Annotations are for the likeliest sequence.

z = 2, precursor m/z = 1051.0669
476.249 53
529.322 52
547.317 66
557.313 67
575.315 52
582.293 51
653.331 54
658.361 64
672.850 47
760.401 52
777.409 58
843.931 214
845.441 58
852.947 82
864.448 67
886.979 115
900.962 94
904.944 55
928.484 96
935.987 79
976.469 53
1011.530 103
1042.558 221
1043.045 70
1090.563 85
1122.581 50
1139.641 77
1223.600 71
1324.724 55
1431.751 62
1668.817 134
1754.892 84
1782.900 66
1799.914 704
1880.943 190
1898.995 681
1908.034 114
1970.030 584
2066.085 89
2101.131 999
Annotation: y10 (1011.530); y11 +K (1139.641); y13 +GQ (1324.724); b4 (476.249); b5 +V (575.315); b7 +TT (777.409); b16²⁺ (843.931); b17 +I (1799.914); b18 +V (1898.995); b19 +A (1970.030); y18-H2O²⁺ (928.484); b5-H2O (557.313); b6-H2O (658.361); b7-NH3 (760.401); b16-H2O (1668.817); b17-NH3 (1782.900); prec-NH3²⁺ (1042.558); prec (2101.131)
Best hit: VQFTVTTGQKGPQAENIVAL
Confidence: 90%
PTMs: none
Calculated monoisotopic mass: 2100.1215 Da
Explained intensity: 72%
Bonds covered: 9 of 19
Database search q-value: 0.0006
Measured neutral mass: 2100.119 Da

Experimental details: Protein digestion was performed with trypsin. The spectra were recorded on timsTOF Pro.